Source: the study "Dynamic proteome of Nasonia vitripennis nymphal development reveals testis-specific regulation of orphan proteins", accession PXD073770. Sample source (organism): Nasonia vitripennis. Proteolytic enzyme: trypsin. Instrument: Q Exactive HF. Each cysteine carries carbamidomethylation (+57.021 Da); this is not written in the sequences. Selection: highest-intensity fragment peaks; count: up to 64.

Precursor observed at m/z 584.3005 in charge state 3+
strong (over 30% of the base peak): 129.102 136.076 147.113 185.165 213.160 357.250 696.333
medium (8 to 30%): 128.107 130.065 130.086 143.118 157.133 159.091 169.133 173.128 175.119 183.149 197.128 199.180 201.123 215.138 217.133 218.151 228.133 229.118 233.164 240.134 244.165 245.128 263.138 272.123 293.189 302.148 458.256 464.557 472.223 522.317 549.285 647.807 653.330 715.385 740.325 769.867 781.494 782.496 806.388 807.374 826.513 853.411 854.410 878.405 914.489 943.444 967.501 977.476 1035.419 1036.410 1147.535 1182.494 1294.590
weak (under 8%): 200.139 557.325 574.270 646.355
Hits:
1) VLFPFGFHCTGMPIK 0.99
Elemental formula: C84H123N19O18S2; Precursor error: +3.5 ppm; Intensity explained: 44%; Backbone bonds with an ion: 9 of 14; Taxon: Nasonia vitripennis; Neutral mass: 1749.880 Da
Matched peaks: 129.102 y1-18; 130.086 y1-17; 147.113 y1; 185.165 a2; 213.160 b2; 302.148 PFG internal; 357.250 y3; 464.557 y12(3+); 472.223 y8(2+); 574.270 y10(2+); 646.355 y6; 647.807 y11(2+); 696.333 y12(2+); 769.867 y13(2+); 806.388 y7; 943.444 y8; 1147.535 y10; 1294.590 y11